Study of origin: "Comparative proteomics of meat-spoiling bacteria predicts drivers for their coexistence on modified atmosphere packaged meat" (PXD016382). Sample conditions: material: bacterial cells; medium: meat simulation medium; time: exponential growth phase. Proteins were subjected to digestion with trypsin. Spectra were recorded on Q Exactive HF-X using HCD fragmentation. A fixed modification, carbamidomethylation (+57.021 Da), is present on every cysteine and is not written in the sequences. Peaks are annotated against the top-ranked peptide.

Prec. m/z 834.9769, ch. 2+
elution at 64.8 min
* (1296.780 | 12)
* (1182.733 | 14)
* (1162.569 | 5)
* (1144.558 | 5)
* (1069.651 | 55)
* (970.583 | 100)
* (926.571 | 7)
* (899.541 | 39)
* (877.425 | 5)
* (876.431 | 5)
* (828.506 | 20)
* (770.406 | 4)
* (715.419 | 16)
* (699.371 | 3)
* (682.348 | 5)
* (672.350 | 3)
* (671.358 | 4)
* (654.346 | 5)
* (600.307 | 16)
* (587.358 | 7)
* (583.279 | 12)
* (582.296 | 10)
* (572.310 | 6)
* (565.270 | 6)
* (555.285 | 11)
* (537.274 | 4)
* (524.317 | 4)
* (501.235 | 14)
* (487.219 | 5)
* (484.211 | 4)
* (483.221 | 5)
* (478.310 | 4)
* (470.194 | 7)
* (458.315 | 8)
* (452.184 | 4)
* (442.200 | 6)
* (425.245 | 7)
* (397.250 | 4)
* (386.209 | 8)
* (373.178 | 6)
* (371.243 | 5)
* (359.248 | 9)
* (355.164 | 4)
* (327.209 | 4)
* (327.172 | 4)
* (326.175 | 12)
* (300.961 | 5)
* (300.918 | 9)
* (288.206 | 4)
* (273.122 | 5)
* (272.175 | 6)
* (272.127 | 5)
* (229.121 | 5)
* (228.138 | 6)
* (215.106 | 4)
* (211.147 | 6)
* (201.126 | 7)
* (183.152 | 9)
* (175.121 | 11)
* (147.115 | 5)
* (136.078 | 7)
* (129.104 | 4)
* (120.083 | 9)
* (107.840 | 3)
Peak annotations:
175.121: y1+
288.206: y2+
359.248: y3+
458.315: y4+
587.358: y5+
715.419: y6+
828.506: y7+
899.541: y8+
970.583: y9+
1069.651: y10+
1182.733: y11+
1296.780: y12+
215.106: b2+
272.127: b3+
373.178: b4+
487.219: b5+
600.307: b6+
699.371: b7+
770.406: b8+
355.164: b4-H2O+
470.194: b5-NH3+
582.296: b6-H2O+
583.279: b6-NH3+
682.348: b7-NH3+
572.310: a6+
201.126: int. EV-CO
228.138: int. NL
229.121: int. EV
273.122: int. GTN
327.209: int. NLV
386.209: int. GTNL
Hits:
1. VDGTNLVAALQEVALR | almost certain, 99%
Elemental formula: C72H125N21O24
Calculated monoisotopic mass: 1667.9206 Da
Error: +11.1 ppm
Matched intensity: 68%
Bonds covered: 14 of 15
Observed mass: 1667.939 Da
Residues the ladder does not order: V1-D2